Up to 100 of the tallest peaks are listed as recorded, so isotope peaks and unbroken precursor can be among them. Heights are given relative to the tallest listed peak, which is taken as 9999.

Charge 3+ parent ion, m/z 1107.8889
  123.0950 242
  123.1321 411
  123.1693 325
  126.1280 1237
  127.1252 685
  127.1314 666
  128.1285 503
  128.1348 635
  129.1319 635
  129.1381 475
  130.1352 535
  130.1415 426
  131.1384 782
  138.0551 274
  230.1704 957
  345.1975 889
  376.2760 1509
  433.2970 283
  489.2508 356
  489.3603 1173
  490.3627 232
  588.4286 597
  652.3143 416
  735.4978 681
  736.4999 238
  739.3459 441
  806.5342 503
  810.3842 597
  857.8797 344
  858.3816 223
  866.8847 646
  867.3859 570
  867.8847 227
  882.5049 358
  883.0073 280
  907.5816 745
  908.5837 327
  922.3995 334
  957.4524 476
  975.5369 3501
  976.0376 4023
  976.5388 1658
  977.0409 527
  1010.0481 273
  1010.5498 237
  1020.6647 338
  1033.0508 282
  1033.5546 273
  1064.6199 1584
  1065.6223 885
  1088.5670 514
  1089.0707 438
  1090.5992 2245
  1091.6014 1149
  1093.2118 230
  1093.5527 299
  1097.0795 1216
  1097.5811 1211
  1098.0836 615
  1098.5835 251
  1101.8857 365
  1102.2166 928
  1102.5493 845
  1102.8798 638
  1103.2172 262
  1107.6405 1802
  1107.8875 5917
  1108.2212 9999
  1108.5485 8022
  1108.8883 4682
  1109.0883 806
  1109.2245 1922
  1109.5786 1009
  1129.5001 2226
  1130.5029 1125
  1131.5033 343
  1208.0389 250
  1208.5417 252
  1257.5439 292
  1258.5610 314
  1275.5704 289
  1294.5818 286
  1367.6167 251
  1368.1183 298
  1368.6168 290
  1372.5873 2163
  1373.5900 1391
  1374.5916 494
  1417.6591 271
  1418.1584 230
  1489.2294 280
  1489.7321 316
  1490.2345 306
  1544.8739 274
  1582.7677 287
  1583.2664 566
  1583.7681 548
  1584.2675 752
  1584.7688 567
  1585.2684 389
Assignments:
m/z 376.2760: y_1 +K[TMT6plex]
m/z 489.3603: y_2 +L
m/z 588.4286: y_3 +V
m/z 735.4978: y_4 +F
m/z 806.5342: y_5 +A
m/z 907.5816: y_6 +T
m/z 1020.6647: y_7 +L
m/z 882.5049: y_13++
m/z 975.5369: y_15++ +GE
m/z 1033.0508: y_16++ +N[Deamidated]
m/z 1097.0795: y_17++ +Q
m/z 1489.2294: y_25++
m/z 345.1975: b_1 +[TMT6plex]-D
m/z 489.2508: b_3 +GS
m/z 652.3143: b_4 +Y
m/z 739.3459: b_5 +S
m/z 810.3842: b_6 +A
m/z 957.4524: b_7 +F
m/z 1129.5001: b_9 +GD
m/z 1372.5873: b_11 +QN[Deamidated]
m/z 857.8797: b_14++ +GER
m/z 922.3995: b_15++ +E
m/z 1208.0389: b_20++
m/z 1258.5610: b_21++ +T
m/z 1367.6167: b_23++ +AF
m/z 1088.5670: y_17-NH3++
m/z 1101.8857: precursor-H2O+++
m/z 1102.2166: precursor-NH3+++
m/z 1107.8875: precursor+++
m/z 230.1704: cleaved tag
m/z 126.1280: reporter
m/z 127.1252: reporter
m/z 127.1314: reporter
m/z 128.1285: reporter
m/z 128.1348: reporter
m/z 129.1319: reporter
m/z 129.1381: reporter
m/z 130.1352: reporter
m/z 130.1415: reporter
m/z 131.1384: reporter
m/z 490.3627: y_2 isotope
m/z 736.4999: y_4 isotope
m/z 858.3816: b_14++ isotope
m/z 883.0073: y_13++ isotope
m/z 908.5837: y_6 isotope
m/z 976.0376: y_15++ isotope
m/z 976.5388: y_15++ 2nd isotope
m/z 977.0409: y_15++ 3rd isotope
m/z 1033.5546: y_16++ isotope
m/z 1089.0707: y_17-NH3++ isotope
m/z 1097.5811: y_17++ isotope
m/z 1098.0836: y_17++ 2nd isotope
m/z 1098.5835: y_17++ 3rd isotope
m/z 1102.5493: precursor-NH3+++ isotope
m/z 1102.8798: precursor-NH3+++ 2nd isotope
m/z 1103.2172: precursor-NH3+++ 3rd isotope
m/z 1108.2212: precursor+++ isotope
m/z 1108.5485: precursor+++ 2nd isotope
m/z 1108.8883: precursor+++ 3rd isotope
m/z 1130.5029: b_9 isotope
m/z 1131.5033: b_9 2nd isotope
m/z 1208.5417: b_20++ isotope
m/z 1368.1183: b_23++ isotope
m/z 1368.6168: b_23++ 2nd isotope
m/z 1373.5900: b_11 isotope
m/z 1374.5916: b_11 2nd isotope
m/z 1489.7321: y_25++ isotope
m/z 1490.2345: y_25++ 2nd isotope
Hits:
- [TMT6plex]-DGSYSAFGDQN[Deamidated]GEREGNTWLTAFVLK[TMT6plex] | 99%
Mods: a TMT 6/10/11-plex tag on the N-terminus, deamidation on N11 and a TMT 6/10/11-plex tag on K26; Monoisotopic mass: 3320.6355 Da; Cleavages seen: 19 of 25; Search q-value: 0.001; Order not fixed by the main ion series: G2-S3, G8-D9, G12-E13, G16-W19

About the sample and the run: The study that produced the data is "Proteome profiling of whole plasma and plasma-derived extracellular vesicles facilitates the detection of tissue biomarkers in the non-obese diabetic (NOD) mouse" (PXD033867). Sample: Mus musculus. Sample details: strain: NOD; fraction: HiRIEF fraction 02. The digesting enzyme was trypsin. Data were collected with HCD fragmentation on Q Exactive HF.